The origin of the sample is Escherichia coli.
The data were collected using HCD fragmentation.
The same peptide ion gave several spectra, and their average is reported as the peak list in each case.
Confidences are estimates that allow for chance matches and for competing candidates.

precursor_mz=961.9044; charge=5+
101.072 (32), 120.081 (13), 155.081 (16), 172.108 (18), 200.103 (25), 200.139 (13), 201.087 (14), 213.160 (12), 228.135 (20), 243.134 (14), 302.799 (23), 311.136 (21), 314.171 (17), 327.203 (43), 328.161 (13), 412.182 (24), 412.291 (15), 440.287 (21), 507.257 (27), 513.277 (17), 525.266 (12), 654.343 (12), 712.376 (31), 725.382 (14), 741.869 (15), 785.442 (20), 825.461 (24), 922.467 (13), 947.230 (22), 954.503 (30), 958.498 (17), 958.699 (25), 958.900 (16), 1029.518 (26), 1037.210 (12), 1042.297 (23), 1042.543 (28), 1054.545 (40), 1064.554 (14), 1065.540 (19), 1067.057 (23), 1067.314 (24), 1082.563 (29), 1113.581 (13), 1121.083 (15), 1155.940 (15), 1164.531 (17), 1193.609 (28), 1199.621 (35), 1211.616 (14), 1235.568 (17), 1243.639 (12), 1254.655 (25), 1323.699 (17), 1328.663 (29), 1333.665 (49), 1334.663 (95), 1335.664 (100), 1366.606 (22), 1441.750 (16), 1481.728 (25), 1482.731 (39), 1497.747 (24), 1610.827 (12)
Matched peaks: y4 at 513.277; y6 +AQ at 712.376; y7 +L at 825.461; y8 +E at 954.503; y9 +Q at 1082.563; y11 +IQ at 1323.699; y28+++ at 1064.554; b2 +QA at 200.103; b3 +Q at 328.161; b10 at 1042.543; b21++ at 1199.621; y9-NH3 at 1065.540; y10-NH3 at 1193.609; b3-NH3 at 311.136; b4-NH3 at 412.182; b5-NH3 at 525.266; b7-NH3 at 725.382; b12-H2O at 1254.655; a1 at 101.072; a2 at 172.108; precursor-NH3^5 at 958.498; internal GGL at 228.135; internal ELA at 314.171; precursor-NH3^5 iso1 at 958.699; precursor-NH3^5 iso2 at 958.900
Candidates, best first: {"QAQTLVTQTAETLTQHQQHRPGGLSLTVTVEQIQQELAQTHQK": "probable, 90%"}
PTMs: none
Elemental formula: C204H338N64O70
Calculated mass: 4804.4856 Da
Cleavages seen: 11 of 42